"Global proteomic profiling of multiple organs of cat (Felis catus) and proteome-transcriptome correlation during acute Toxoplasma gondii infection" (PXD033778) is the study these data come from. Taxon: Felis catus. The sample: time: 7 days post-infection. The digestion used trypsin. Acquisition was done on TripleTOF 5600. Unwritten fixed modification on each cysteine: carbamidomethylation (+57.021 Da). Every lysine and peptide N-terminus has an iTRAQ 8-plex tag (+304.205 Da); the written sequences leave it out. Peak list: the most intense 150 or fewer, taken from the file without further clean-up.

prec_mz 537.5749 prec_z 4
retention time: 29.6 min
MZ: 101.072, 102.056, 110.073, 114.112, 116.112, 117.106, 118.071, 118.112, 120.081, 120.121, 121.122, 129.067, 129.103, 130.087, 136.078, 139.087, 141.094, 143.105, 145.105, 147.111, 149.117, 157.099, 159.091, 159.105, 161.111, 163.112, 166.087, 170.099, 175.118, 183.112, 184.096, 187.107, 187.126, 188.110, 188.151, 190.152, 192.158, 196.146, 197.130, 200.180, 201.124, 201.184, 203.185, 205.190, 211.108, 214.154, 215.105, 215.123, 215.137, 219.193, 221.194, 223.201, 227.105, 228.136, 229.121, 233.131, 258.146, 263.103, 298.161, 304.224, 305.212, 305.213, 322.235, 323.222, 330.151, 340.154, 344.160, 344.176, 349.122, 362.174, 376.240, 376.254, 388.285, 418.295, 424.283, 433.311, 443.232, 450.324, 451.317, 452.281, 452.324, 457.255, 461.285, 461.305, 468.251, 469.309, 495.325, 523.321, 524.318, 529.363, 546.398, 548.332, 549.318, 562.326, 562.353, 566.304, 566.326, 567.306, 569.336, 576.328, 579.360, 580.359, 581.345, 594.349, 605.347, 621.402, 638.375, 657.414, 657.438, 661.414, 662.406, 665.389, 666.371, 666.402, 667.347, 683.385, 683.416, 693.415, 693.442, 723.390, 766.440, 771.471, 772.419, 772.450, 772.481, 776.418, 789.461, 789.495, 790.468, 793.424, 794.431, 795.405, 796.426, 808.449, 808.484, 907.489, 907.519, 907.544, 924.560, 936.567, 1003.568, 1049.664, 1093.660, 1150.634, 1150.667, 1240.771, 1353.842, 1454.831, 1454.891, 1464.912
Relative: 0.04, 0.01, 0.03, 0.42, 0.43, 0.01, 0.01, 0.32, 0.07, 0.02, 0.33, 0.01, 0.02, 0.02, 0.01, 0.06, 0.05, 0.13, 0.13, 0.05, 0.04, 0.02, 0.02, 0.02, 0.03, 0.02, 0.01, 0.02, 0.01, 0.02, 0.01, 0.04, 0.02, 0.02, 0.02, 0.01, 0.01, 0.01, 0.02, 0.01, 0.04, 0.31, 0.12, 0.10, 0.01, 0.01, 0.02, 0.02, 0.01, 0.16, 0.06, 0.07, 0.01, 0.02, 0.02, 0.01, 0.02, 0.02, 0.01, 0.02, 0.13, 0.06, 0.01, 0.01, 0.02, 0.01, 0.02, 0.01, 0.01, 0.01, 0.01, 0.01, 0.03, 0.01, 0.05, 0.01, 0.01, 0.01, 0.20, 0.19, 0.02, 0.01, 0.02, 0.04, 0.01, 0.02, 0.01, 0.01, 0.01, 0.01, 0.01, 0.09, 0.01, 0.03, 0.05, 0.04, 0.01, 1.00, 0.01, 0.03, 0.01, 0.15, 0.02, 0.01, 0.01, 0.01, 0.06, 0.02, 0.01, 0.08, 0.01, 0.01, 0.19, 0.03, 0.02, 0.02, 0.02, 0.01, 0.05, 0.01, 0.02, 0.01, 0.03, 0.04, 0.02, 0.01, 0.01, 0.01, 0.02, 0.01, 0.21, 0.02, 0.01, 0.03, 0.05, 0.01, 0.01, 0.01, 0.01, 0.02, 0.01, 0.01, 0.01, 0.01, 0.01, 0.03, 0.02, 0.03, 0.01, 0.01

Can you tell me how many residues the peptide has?
Number of residues: 10.

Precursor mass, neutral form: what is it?
First m/z − 1.00728, then × 4: 2146.270 Da.

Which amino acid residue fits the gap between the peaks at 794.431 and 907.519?
The step is 113.088; leucine or isoleucine (L/I) has residue mass 113.084 and matches it.

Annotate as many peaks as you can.
  567.306 b2
  116.112 reporter ion
  114.112 reporter ion
  121.122 reporter ion
  118.112 reporter ion
  794.431 b4
  451.317 y1
  452.281 b1
  666.371 b3
  580.359 y2
  305.212 cleaved tag
  548.332 int(KD)
  661.414 b6-H2O++
  638.375 a3
  424.283 a1
  562.353 y2-H2O
  693.442 y3
  101.072 immonium Q
  1454.831 b7
  1240.771 y5
  766.440 a4
  1353.842 y6
  120.121 reporter ion
  452.324 y1 iso1
  790.468 y4-H2O
  117.106 reporter ion
  907.519 b5
  776.418 b4-H2O
  102.056 immonium E

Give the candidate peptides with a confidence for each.
FDVQLKDLEK - high

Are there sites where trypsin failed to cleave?
The enzyme failed to cut after K6, giving a count of 1.

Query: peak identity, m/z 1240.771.
For m/z 1240.771, the assignment is y5: the last 5 residues (KDLEK), charge 1+.

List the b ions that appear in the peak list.
b1, b2, b3, b4, b5 and b7.

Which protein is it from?
Small ribosomal subunit protein uS8 (RPS15A, A0ABI7XCL7), residues 79 to 88.